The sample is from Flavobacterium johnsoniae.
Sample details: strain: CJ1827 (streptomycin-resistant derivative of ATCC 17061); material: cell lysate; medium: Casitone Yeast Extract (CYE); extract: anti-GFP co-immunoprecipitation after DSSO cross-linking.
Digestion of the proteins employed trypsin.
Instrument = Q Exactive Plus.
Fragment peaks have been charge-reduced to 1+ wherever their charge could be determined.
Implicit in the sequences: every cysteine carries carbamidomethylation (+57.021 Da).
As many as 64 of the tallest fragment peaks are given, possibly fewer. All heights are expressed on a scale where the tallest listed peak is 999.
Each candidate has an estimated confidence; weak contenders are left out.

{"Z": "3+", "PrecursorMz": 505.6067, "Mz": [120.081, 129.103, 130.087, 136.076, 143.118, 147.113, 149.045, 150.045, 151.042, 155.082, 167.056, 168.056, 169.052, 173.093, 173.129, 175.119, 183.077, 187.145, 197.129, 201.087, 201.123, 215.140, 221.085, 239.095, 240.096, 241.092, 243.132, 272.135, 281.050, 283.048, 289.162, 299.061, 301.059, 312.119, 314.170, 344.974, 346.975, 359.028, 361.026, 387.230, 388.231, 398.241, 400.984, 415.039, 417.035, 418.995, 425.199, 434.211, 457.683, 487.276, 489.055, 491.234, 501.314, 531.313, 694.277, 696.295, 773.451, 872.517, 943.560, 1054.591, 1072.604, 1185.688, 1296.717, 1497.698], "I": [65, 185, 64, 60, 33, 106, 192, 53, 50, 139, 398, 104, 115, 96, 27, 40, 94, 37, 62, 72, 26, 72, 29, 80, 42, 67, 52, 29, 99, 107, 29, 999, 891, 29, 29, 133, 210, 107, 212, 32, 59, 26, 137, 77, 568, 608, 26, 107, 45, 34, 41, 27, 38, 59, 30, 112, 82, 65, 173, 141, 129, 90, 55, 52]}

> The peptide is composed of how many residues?
14 amino acid residues.

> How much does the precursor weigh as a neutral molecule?
The value is 1513.798 Da, the product of (m/z − 1.00728) and 3.

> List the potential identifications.
EAELEAVNKN[+0.9840]GVLK (confidence 90%)

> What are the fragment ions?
{"y1-H2O": 129.103, "y1-NH3": 130.087, "y1": 147.113, "a2": 173.093, "b2-H2O": 183.077, "b2": 201.087, "b3-H2O": 312.119, "y7++": 387.230, "b4-H2O": 425.199, "y5": 531.313, "y7": 773.451, "y8": 872.517, "y9": 943.560, "y10-H2O": 1054.591, "y10": 1072.604, "y11": 1185.688, "y12-H2O": 1296.717}

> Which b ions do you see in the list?
b2.

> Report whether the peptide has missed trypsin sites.
1, located after K9.

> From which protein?
Putative auto-transporter adhesin, head GIN domain (SAMN05444388_101928, A0A1M5HMU5), residues 55 to 68.